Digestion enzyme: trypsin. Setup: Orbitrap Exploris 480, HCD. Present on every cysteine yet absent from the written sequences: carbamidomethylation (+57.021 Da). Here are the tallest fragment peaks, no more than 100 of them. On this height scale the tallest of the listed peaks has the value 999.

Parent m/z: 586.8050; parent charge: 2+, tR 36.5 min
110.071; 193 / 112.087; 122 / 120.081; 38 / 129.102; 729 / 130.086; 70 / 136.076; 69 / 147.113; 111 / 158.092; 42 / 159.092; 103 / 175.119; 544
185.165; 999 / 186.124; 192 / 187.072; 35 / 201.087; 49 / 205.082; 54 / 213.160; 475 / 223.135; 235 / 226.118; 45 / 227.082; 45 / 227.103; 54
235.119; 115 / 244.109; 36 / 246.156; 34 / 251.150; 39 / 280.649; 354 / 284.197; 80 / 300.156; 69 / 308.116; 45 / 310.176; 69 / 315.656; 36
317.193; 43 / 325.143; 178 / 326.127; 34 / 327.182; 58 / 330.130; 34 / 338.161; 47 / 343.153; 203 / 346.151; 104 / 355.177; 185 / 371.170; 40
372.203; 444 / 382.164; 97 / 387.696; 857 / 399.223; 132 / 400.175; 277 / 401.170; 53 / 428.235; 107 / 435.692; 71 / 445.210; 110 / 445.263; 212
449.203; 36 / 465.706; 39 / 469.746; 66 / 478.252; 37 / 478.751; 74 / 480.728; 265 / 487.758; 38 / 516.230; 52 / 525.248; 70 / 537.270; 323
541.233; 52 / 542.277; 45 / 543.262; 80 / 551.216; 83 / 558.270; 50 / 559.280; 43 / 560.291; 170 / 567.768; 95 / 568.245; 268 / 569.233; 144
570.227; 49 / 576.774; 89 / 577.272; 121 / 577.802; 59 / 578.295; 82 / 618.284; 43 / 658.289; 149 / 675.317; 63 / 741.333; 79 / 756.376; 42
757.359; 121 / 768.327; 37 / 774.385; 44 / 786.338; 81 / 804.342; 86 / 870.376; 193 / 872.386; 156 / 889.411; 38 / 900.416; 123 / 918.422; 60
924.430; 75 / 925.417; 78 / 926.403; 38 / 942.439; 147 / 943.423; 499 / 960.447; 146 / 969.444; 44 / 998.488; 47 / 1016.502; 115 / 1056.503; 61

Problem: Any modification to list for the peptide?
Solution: No, none to report.

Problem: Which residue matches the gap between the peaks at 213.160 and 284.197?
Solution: Spacing 71.037 -> alanine (A), residue mass 71.037.

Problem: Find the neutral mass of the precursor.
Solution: M = (m/z − 1.00728) × 2 = 1171.595 Da.

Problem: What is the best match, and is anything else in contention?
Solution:
1. VIADVDDNRR | 99%

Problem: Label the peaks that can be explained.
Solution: [(112.087, "imm. R-NH3"), (158.092, "y1-NH3"), (175.119, "y1"), (185.165, "a2"), (187.072, "int(AD)"), (213.160, "b2"), (284.197, "b3"), (300.156, "int(IAD)"), (330.130, "int(DVD)"), (338.161, "y5++"), (387.696, "y6++"), (399.223, "b4"), (428.235, "y3-NH3"), (445.210, "y7++"), (445.263, "y3"), (480.728, "y8++"), (537.270, "y9++"), (542.277, "y4-H2O"), (543.262, "y4-NH3"), (560.291, "y4"), (577.802, "p-H2O++"), (578.295, "p-NH3++"), (658.289, "y5-NH3"), (675.317, "y5"), (756.376, "y6-H2O"), (757.359, "y6-NH3"), (774.385, "y6"), (872.386, "y7-NH3"), (889.411, "y7"), (942.439, "y8-H2O"), (943.423, "y8-NH3"), (960.447, "y8"), (998.488, "b9"), (1056.503, "y9-NH3")]

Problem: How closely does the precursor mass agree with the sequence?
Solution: Computed m/z 586.8046, giving +0.8 ppm error.

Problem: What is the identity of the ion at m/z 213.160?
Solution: Identity of m/z 213.160: b2 - the first 2 residues (VI), charge 1+.